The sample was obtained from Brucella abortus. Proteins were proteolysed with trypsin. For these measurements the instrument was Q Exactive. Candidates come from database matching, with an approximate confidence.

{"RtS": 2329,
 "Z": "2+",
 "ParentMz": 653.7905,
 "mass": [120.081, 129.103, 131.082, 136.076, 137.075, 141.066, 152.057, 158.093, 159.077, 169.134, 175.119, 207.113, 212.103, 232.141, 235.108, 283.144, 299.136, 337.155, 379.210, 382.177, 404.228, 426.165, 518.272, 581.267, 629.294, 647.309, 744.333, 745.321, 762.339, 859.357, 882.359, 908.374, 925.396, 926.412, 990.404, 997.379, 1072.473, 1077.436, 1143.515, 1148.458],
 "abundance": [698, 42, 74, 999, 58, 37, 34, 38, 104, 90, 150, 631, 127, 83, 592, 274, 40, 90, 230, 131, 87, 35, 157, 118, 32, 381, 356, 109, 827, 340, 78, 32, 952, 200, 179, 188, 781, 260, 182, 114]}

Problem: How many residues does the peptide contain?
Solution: It contains 11 residues.

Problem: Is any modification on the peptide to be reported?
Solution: No modification to report.

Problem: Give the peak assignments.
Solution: 175.119: y1 +R; 232.141: y2 +G; 404.228: y4 +TA; 518.272: y5 +N; 647.309: y6 +E; 762.339: y7 +D; 925.396: y8 +Y; 1072.473: y9 +F; 1143.515: y10 +A; 235.108: b2 +YA; 382.177: b3 +F; 158.093: y1-NH3; 629.294: y6-H2O; 744.333: y7-H2O; 745.321: y7-NH3; 908.374: y8-NH3; 207.113: a2; 426.165: int(FYD); 120.081: imm F; 136.076: imm Y

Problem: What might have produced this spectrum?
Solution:
1) YAFYDENTAGR [99%]
Looks chimeric with: ASASMDYSDGFR [z=2] - 159.077: b2; 379.210: y3; 581.267: y5; 859.357: y7; 990.404: y8; 1077.436: y9